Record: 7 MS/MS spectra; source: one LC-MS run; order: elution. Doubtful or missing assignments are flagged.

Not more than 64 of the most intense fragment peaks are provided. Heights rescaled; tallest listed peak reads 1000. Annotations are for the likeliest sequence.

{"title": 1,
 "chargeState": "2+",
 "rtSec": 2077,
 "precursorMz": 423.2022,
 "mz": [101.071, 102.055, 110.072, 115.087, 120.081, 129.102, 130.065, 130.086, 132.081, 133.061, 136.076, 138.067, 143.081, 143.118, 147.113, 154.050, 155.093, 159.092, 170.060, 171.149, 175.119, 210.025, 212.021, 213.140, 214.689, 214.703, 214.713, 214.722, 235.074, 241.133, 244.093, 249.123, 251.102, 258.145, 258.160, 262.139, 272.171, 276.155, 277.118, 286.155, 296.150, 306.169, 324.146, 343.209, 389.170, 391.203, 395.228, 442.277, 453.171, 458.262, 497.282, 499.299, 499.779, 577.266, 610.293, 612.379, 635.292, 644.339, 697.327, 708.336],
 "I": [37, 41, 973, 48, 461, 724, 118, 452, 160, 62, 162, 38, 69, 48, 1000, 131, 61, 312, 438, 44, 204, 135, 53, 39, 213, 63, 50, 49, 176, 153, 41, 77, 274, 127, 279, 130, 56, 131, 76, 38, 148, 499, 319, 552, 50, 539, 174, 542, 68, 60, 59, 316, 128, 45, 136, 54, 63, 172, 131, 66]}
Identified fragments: no ion series assigned
Peptide call: unidentified

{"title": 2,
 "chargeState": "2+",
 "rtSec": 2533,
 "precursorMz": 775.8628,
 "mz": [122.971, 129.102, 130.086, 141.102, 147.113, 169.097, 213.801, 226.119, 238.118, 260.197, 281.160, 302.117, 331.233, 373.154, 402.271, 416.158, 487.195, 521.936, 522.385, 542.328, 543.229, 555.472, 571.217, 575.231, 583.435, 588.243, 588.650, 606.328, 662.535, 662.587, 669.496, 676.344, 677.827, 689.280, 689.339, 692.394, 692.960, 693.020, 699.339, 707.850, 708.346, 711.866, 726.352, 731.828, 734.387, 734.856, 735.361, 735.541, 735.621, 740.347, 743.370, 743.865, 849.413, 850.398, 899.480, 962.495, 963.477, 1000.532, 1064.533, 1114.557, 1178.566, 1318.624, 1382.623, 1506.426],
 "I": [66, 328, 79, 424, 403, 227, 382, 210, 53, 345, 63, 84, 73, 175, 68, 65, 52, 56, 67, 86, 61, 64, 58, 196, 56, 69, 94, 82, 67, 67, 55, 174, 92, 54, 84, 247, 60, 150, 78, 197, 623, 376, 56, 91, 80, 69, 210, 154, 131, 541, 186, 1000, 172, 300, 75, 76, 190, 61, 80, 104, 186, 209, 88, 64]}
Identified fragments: no ion series assigned
Peptide call: no reliable match

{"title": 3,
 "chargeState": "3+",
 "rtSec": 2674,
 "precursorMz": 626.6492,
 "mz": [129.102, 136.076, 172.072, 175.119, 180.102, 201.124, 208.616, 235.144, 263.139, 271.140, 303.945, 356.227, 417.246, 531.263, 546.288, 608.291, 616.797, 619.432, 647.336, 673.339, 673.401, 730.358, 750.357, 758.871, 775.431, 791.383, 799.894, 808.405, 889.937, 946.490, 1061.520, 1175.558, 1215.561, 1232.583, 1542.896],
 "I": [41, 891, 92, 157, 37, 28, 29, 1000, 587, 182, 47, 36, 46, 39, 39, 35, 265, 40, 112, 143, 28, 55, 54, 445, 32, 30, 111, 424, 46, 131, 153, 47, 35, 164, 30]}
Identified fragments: no ion series assigned
Peptide call: no confident match

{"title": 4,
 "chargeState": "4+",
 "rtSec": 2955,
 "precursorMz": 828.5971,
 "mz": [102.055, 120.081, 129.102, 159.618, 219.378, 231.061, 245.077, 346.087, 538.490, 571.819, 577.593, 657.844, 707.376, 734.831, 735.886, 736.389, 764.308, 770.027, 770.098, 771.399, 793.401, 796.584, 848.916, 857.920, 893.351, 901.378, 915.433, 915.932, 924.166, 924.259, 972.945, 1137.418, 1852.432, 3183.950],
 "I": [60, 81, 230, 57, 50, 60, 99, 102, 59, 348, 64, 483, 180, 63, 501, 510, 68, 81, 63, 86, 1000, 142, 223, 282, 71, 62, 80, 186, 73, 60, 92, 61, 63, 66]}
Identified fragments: no ion series assigned
Peptide call: no peptide assigned

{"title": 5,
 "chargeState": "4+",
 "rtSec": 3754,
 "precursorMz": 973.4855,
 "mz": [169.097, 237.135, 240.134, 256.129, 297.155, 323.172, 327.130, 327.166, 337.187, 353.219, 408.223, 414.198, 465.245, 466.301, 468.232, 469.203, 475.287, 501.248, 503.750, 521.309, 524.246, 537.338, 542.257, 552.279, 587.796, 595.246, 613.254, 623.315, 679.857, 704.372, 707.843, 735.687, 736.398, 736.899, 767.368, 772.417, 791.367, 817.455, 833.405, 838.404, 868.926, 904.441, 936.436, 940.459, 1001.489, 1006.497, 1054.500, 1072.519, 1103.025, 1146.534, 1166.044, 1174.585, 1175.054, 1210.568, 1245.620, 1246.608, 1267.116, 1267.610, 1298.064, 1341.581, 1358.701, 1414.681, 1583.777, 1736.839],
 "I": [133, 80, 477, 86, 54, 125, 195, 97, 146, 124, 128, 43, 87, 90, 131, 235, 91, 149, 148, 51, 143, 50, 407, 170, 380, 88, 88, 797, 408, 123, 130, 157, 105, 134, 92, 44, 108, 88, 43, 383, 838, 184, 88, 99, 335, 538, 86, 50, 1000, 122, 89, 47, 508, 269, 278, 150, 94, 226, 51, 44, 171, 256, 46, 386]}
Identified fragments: no ion series assigned
Peptide call: unknown

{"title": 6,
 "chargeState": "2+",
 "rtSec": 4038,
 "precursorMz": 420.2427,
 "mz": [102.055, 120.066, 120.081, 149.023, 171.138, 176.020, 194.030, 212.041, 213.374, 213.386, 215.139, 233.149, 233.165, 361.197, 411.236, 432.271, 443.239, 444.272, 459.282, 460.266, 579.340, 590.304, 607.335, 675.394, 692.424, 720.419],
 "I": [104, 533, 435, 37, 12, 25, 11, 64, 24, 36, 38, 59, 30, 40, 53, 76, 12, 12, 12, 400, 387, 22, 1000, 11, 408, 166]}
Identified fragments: no ion series assigned
Peptide call: unidentified

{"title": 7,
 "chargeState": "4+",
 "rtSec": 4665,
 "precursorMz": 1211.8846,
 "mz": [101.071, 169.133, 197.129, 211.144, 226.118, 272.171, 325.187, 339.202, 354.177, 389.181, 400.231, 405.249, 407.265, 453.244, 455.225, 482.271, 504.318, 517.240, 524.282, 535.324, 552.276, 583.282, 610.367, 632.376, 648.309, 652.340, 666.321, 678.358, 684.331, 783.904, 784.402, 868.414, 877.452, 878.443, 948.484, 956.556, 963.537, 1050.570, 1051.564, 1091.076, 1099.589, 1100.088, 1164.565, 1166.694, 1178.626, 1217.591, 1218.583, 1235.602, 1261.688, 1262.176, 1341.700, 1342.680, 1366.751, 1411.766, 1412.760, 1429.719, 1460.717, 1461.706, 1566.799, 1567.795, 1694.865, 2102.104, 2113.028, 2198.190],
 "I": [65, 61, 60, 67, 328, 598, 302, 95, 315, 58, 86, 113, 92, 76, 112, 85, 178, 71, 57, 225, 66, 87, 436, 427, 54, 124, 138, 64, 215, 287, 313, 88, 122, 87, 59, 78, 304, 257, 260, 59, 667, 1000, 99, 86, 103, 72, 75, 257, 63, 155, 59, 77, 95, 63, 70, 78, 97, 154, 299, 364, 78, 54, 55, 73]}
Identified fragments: no ion series assigned
Peptide call: unassigned

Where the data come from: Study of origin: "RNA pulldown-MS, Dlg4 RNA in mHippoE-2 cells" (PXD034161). The sample material stems from Mus musculus. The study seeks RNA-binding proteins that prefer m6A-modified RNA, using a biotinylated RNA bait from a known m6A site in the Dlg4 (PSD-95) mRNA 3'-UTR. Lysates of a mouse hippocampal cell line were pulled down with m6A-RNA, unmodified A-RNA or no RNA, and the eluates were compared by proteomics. Experimental condition: strain: mHippoE-2; material: hippocampal cell line lysate; extract: RNA pulldown, streptavidin-agarose, biotin elution. The protease used was trypsin. Data were collected on Q Exactive HF.